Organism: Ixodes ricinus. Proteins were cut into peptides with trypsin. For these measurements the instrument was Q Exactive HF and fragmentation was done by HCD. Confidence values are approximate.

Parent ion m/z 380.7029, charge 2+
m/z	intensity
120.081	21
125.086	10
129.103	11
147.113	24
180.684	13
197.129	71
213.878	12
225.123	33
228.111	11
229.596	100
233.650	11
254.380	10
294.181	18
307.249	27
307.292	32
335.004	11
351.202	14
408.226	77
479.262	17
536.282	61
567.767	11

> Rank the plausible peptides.
(-17.03)-QLGAGGFK
Estimated probability: 99%

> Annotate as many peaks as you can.
408.226,y4
197.129,a2
536.282,y6
225.123,b2
147.113,y1
120.081,Imm-F
294.181,y2
479.262,y5
351.202,y3
129.103,y1-H2O

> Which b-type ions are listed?
b2.

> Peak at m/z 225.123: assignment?
The identity of the m/z 225.123 peak is b2: the first 2 residues (QL), charge 1+.

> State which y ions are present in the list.
y1, y2, y3, y4, y5 and y6.